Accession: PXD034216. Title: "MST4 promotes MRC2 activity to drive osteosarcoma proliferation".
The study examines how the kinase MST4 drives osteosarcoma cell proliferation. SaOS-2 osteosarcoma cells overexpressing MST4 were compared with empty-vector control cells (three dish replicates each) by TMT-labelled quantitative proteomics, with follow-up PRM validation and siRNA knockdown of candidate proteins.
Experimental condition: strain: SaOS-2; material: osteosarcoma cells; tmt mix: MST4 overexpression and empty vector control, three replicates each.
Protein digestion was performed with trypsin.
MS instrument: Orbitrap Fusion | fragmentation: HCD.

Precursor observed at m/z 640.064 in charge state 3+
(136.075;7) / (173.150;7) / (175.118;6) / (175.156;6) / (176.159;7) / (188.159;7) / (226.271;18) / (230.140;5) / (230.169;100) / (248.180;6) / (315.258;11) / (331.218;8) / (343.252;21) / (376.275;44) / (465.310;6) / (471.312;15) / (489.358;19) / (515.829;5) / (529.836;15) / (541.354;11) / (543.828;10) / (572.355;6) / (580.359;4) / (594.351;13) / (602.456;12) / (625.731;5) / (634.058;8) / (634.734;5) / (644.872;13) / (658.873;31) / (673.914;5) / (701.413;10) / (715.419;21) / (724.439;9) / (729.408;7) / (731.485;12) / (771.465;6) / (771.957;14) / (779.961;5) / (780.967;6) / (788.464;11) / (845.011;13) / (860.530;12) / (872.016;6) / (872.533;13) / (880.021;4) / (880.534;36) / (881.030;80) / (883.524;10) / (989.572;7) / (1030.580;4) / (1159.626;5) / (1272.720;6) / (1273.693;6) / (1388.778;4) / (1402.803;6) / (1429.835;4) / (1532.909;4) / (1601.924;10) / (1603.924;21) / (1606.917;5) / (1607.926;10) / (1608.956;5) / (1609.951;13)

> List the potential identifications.
(tmt)-LQTK(tmt)EEELLK(tmt) - secure

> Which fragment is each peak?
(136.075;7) unassigned / (173.150;7) unassigned / (175.118;6) unassigned / (175.156;6) unassigned / (176.159;7) unassigned / (188.159;7) unassigned / (226.271;18) unassigned / (230.140;5) unassigned / (230.169;100) tag ion / (248.180;6) unassigned / (315.258;11) a1 / (331.218;8) unassigned / (343.252;21) b1 / (376.275;44) y1 / (465.310;6) b4²⁺ / (471.312;15) b2 / (489.358;19) y2 / (515.829;5) unassigned / (529.836;15) b5²⁺ / (541.354;11) unassigned / (543.828;10) unassigned / (572.355;6) b3 / (580.359;4) unassigned / (594.351;13) b6²⁺ / (602.456;12) unassigned / (625.731;5) unassigned / (634.058;8) precursor-H2O³⁺ / (634.734;5) unassigned / (644.872;13) unassigned / (658.873;31) b7²⁺ / (673.914;5) y7²⁺ / (701.413;10) unassigned / (715.419;21) b8²⁺ / (724.439;9) y8²⁺ / (729.408;7) unassigned / (731.485;12) y4 / (771.465;6) unassigned / (771.957;14) b9²⁺ / (779.961;5) y9-NH3²⁺ / (780.967;6) unassigned / (788.464;11) y9²⁺ / (845.011;13) unassigned / (860.530;12) y5 / (872.016;6) unassigned / (872.533;13) unassigned / (880.021;4) unassigned / (880.534;36) unassigned / (881.030;80) unassigned / (883.524;10) unassigned / (989.572;7) y6 / (1030.580;4) unassigned / (1159.626;5) unassigned / (1272.720;6) unassigned / (1273.693;6) unassigned / (1388.778;4) unassigned / (1402.803;6) unassigned / (1429.835;4) b8 / (1532.909;4) unassigned / (1601.924;10) unassigned / (1603.924;21) unassigned / (1606.917;5) unassigned / (1607.926;10) unassigned / (1608.956;5) unassigned / (1609.951;13) unassigned

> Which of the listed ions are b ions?
b1, b2, b3, b4, b5, b6, b7, b8 and b9.

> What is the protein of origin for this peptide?
Actin filament-associated protein 1 (AFAP1, Q8N556), residues 567 to 576.